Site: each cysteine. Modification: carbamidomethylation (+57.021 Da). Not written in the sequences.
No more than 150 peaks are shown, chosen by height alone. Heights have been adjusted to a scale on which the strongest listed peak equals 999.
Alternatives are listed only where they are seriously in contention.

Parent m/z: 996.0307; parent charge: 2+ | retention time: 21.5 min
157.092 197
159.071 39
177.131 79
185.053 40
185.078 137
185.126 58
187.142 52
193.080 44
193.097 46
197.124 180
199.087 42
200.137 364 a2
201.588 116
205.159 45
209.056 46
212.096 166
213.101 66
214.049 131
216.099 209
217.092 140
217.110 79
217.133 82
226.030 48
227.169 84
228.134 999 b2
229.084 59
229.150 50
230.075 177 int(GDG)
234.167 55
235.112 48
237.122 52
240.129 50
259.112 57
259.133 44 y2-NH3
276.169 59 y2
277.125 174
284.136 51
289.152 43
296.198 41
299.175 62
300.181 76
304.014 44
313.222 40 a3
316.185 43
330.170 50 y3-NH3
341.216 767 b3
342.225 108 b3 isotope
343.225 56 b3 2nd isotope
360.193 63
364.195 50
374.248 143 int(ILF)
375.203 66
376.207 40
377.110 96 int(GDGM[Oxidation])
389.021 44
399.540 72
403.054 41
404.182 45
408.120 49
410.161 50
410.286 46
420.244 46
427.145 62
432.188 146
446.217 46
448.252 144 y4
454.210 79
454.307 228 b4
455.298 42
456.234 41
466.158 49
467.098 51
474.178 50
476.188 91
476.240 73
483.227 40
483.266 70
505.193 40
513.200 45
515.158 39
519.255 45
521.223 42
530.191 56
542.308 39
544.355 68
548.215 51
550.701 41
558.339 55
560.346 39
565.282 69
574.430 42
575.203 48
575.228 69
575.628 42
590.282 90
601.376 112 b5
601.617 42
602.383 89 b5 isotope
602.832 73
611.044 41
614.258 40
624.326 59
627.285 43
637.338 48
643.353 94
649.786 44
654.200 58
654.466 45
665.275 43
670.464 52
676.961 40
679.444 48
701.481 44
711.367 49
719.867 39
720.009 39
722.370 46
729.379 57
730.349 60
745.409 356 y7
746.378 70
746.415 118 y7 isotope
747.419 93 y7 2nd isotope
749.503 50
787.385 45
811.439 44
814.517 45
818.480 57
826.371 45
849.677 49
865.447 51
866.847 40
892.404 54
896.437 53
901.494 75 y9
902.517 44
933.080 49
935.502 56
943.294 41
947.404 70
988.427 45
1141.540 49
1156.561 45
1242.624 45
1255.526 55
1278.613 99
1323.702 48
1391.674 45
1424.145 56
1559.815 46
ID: NLILFLGDGM[Oxidation]GVPTVTATR 70% or NLIIFLGDGM[Oxidation]GVPTVTATR 20%
The sequence fits with Ile and with Leu.

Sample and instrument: The peptides come from proteins digested with trypsin.